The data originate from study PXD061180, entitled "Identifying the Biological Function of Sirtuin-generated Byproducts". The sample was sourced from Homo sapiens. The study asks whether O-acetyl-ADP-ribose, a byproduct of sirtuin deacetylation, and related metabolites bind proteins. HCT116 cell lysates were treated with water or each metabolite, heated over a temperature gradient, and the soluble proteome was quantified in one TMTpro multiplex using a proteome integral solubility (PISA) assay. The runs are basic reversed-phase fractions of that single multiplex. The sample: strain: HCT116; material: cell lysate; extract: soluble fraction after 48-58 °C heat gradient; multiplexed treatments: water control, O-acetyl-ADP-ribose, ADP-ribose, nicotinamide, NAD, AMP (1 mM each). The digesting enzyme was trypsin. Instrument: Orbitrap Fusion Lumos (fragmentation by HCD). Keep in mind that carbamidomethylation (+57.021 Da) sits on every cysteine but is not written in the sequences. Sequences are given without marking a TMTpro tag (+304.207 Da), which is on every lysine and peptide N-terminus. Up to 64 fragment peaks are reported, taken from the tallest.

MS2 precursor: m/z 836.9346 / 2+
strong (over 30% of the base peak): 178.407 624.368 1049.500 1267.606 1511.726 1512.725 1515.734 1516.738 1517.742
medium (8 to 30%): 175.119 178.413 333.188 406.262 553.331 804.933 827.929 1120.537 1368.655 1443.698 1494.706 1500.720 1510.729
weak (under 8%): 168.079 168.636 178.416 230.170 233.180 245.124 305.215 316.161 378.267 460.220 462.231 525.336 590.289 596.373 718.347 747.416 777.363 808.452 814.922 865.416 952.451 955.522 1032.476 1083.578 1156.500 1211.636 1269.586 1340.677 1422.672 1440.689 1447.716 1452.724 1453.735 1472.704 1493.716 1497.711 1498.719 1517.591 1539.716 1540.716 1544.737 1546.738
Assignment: TFAPSFQQEASR [0.99]
Chemical formula: C68[13C]7H114N18[15N]2O23 | Theoretical neutral mass: 1671.8541 Da | Error: +0.3 ppm | Matched intensity: 30% | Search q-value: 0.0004 | Source protein: CUB domain-containing protein 1 (CDCP1, Q9H5V8) | Residues: 519-530 | Precursor neutral mass: 1671.855 Da | Residues the ladder does not order: A10-S11
Labelled peaks: y1 = 175.119; y3 = 333.188; y4 = 462.231; y5 = 590.289; y6 = 718.347; y7 = 865.416; y8 = 952.451; y9 = 1049.500; y10 = 1120.537; y11 = 1267.606; b1 = 406.262; b2 = 553.331; b3 = 624.368; b5 = 808.452; b6 = 955.522; b7 = 1083.578; b8 = 1211.636; b9 = 1340.677; y2-NH3 = 245.124; y3-NH3 = 316.161; y9-NH3 = 1032.476; a1 = 378.267; a2 = 525.336; a3 = 596.373; prec-H2O²⁺ = 827.929; internal-PSFQ = 460.220; cleaved tag = 305.215